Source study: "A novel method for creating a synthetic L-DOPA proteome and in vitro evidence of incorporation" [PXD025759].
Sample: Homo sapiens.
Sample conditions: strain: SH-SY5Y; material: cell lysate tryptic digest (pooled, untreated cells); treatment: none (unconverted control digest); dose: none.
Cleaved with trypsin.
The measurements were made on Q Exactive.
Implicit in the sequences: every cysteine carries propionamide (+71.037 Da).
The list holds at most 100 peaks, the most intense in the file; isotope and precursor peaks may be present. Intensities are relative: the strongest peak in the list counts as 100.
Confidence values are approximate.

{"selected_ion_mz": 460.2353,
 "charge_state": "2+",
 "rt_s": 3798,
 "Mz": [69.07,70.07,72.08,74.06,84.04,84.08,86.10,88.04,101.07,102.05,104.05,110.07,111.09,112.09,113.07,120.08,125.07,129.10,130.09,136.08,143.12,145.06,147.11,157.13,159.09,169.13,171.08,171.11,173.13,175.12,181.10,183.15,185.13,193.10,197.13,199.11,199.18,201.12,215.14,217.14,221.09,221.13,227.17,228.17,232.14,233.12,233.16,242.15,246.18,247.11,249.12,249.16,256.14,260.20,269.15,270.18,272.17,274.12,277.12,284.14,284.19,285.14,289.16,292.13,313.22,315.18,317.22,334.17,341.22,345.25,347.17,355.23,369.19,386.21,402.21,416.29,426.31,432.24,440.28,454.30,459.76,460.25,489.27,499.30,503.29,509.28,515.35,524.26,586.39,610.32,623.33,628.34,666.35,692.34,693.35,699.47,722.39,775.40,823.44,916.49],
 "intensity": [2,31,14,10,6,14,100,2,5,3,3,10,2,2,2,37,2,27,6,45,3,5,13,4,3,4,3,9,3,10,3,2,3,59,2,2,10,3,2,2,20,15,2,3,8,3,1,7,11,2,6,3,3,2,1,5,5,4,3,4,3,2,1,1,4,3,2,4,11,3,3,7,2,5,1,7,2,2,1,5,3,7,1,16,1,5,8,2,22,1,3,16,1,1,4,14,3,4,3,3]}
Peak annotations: 70.07 (imm P); 74.06 (imm T); 84.04 (imm E-H2O); 86.10 (imm L/I); 102.05 (imm E); 112.09 (imm R-NH3); 120.08 (imm F); 145.06 (b1+); 175.12 (y1+); 272.17 (y2+); 274.12 (b2-H2O+); 292.13 (b2+); 369.19 (y3-NH3+); 386.21 (y3+); 499.30 (y4+); 610.32 (y5-H2O+); 628.34 (y5+); 775.40 (y6+)
Peptide matches:
1) [+43.0058]-TFEINPR | leaning
Neutral mass: 918.456 Da